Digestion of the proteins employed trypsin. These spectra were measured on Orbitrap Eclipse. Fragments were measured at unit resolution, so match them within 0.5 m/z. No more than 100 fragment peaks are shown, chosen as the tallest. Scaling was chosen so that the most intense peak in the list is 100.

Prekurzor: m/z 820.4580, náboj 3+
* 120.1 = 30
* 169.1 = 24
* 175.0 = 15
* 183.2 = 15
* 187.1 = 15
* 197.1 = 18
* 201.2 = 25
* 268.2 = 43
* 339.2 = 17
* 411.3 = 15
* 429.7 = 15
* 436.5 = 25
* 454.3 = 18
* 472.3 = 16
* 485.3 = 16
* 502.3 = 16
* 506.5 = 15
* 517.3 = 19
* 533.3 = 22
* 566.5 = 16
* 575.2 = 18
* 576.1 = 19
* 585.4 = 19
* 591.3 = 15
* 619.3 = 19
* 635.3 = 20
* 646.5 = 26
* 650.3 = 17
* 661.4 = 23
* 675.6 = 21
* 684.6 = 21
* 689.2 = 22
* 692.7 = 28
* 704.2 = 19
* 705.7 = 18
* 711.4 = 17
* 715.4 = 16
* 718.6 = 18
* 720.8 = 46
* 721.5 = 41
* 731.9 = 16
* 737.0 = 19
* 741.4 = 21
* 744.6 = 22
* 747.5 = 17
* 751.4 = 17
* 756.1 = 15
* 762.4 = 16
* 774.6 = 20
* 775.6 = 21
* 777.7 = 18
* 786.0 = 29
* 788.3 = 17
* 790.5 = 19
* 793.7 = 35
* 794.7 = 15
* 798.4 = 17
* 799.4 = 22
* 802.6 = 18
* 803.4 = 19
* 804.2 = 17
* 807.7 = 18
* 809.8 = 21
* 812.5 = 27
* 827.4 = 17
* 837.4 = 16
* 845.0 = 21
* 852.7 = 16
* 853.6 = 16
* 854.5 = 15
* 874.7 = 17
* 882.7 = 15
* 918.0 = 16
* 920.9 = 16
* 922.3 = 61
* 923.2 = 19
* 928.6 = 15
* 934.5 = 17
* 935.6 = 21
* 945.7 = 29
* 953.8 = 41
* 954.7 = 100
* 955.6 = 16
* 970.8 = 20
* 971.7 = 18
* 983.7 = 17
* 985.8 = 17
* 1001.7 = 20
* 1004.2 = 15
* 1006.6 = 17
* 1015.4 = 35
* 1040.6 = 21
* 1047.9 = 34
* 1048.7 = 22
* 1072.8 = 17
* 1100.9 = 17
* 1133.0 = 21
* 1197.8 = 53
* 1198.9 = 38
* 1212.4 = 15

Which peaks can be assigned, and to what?
y1 (175.0), y5 (661.4), y6 (774.6), y8 (1001.7), y10 (1197.8), y14 2+ (803.4), y17 2+ (953.8), b2 (197.1), b3 (268.2), b5 (454.3), b7 (650.3), b12 2+ (575.2), b16 2+ (793.7), b15-H2O 2+ (720.8), a2 (169.1), Imm-F (120.1), y10 iso1 (1198.9)

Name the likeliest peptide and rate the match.
1) VPAVSVPM[+15.9949]GAHSLPVQVLPFLER	confident, 98%

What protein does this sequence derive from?
Helicase, putative (TGME49_261850, S8F7S3), residues 827 to 849.